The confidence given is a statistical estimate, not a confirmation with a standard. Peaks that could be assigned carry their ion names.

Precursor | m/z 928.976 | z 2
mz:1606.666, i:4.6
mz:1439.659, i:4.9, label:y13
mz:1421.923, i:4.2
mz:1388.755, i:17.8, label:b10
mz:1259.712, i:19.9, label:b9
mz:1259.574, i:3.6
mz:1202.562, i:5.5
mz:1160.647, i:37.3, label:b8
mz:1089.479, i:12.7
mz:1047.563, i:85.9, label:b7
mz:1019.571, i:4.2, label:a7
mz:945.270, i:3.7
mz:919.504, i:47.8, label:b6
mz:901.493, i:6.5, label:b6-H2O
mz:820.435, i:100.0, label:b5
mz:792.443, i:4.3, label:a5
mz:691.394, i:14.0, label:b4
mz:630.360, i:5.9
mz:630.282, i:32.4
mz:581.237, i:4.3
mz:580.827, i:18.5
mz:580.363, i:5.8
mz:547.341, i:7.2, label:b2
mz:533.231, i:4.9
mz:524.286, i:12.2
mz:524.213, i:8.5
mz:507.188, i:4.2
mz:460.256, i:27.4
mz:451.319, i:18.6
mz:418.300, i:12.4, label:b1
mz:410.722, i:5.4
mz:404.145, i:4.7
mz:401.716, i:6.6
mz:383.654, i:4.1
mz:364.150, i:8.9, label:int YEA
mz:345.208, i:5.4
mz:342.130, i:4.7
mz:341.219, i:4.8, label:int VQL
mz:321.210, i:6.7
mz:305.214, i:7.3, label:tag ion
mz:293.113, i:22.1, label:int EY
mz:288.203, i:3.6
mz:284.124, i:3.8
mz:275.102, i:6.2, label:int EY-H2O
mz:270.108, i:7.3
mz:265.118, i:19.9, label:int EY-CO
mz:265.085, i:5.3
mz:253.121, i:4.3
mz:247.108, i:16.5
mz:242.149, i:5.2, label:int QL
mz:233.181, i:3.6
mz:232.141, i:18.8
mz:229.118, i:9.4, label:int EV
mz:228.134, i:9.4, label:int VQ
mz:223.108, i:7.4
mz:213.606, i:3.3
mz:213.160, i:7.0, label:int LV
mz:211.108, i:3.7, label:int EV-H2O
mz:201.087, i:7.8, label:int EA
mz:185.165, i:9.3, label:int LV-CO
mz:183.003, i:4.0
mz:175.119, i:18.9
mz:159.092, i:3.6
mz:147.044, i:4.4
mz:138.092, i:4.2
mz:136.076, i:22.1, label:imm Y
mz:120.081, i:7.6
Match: [TMTpro]-LEGSEVQLVEYEAS
Posterior probability: 0.99
Share of listed intensity explained: 60% | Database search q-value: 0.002 | Species: Mus musculus | Observed mass: 1855.937 Da | Cleavage: one end was not made by the enzyme

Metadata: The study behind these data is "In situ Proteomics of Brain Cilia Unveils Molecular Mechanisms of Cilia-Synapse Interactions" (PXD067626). The sample was obtained from Mus musculus. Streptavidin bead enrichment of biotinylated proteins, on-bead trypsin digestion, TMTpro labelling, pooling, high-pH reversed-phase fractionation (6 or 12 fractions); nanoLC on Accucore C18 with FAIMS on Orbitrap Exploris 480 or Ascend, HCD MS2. The digesting enzyme was trypsin. Fragment ions were generated by HCD.